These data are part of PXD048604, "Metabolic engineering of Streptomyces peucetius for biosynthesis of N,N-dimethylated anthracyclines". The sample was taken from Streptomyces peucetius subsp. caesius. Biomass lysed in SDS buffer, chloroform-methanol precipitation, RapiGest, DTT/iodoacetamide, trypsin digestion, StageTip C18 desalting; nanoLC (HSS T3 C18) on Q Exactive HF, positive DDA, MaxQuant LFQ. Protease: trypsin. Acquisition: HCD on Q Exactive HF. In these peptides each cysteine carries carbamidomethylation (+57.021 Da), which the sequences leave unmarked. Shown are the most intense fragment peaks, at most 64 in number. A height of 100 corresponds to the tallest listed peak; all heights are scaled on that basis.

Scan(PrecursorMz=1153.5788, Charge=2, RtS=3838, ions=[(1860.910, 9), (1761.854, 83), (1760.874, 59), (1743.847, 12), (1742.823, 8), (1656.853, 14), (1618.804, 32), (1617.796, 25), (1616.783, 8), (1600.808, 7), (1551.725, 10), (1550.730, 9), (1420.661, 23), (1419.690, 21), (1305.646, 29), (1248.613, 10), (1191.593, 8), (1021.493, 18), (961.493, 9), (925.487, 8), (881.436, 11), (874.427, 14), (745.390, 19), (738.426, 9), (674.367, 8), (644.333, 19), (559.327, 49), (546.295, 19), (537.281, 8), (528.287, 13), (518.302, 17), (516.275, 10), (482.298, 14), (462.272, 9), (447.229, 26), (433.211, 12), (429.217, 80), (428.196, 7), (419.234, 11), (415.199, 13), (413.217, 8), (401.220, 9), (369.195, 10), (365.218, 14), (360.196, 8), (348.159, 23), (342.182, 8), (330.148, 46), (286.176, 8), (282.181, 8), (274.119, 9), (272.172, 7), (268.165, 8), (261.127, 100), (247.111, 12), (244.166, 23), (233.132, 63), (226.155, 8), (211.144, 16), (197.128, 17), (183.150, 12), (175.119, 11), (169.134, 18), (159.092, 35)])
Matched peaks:
244.166 y2 +PK
516.275 y6
644.333 y8 +GA
745.390 y9 +T
874.427 y10 +E
1021.493 y11 +F
1191.593 y13 +GL
1248.613 y14 +G
1305.646 y15 +G
1419.690 y16 +N
1550.730 y17 +M
1760.874 y19 +PL
261.127 b2 +M(ox)L
348.159 b3 +S
447.229 b4 +V
546.295 b5 +V
226.155 y2-H2O
1743.847 y19-NH3
197.128 b2-CH4SO
330.148 b3-H2O
429.217 b4-H2O
482.298 b5-CH4SO
528.287 b5-H2O
738.426 b7-H2O
233.132 a2
419.234 a4
518.302 a5
183.150 int. PL-CO
211.144 int. PL
268.165 int. SVV-H2O
286.176 int. SVV
342.182 int. PLM
1551.725 y17 M+1
Best hit: M(ox)LSVVPLMNGGGLFETGAGGSAPK (high, 99%)
PTMs: oxidation on M1 | Chemical formula: C100H164N26O32S2 | Intensity explained: 61% | Protein match: Isocitrate dehydrogenase [NADP] (OGH68_02870, A0ABY6I0M4) | Location: 563-586